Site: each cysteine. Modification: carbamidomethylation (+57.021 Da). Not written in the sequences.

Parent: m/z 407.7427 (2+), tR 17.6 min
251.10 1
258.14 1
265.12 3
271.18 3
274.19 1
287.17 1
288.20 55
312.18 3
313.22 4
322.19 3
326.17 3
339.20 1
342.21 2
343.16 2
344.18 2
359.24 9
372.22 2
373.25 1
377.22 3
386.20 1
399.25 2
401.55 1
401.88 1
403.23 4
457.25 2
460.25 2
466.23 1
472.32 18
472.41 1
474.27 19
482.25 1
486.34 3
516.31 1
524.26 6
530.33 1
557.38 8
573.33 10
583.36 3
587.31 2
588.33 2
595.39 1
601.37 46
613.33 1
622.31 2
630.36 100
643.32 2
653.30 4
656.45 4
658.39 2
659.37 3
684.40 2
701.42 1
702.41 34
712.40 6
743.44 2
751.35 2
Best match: ALGVADLR
How sure: confident
Modifications: none
Monoisotopic mass: 813.4709 Da
Precursor error: -0.0 ppm
Explained intensity: 50%
Source protein: Aldo/keto reductase (BHS09_19675, A0AAE6G187)
Residues: 167-174
What each peak is: 271.18 y2-NH3, 287.17 y5²⁺, 288.20 y2, 343.16 internal GVAD, 372.22 y7²⁺, 386.20 y3-NH3, 403.23 y3, 474.27 y4, 573.33 y5, 613.33 y6-NH3, 630.36 y6, 743.44 y7

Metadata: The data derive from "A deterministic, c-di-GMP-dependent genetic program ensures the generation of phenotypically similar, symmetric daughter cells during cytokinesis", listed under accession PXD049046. Taxon: Myxococcus xanthus. Experimental condition: material: cells; treatment: biotin 100 µM and cephalexin 35 µg/ml; time: 4 h; medium: 1% CTT liquid medium; extract: streptavidin enrichment of biotinylated proteins, on-bead tryptic digest. Proteins were subjected to digestion with trypsin. Instrument = Orbitrap Exploris 480; fragmentation = HCD.